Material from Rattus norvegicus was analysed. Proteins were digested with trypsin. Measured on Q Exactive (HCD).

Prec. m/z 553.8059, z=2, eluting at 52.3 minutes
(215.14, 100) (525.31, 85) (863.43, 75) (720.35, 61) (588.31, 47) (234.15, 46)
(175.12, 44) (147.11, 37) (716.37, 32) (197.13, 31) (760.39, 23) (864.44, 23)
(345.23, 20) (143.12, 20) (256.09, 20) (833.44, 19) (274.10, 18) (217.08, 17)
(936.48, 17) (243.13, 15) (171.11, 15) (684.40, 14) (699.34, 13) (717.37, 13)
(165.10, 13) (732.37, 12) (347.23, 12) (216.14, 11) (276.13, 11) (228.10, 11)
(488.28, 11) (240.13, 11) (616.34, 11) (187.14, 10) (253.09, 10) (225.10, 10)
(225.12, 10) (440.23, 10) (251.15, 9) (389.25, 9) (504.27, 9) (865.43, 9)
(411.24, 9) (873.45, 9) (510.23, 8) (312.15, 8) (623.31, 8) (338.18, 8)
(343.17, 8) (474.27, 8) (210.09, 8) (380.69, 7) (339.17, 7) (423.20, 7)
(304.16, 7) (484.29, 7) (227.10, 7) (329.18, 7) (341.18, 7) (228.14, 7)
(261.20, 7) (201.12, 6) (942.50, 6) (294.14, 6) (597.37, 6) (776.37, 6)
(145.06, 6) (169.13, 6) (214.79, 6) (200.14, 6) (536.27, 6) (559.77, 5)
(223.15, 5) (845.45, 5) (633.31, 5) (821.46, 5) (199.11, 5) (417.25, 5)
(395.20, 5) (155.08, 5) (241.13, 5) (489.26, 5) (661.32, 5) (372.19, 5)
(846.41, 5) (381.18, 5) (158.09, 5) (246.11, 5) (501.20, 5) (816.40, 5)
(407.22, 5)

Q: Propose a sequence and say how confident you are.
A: VADHSLHLSK
Probability: 90%

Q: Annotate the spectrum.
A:
234.15	y_2
147.11	y_1
760.39	b_7
143.12	a_2
936.48	y_8
171.11	b_2
684.40	y_6
732.37	a_7
347.23	y_3
216.14	y_2-H2O
504.27	y_9++
411.24	y_7++
873.45	b_8
510.23	b_5
623.31	b_6
338.18	internal HSL
380.69	b_7++
423.20	b_4
484.29	y_4
597.37	y_5
821.46	y_7
395.20	a_4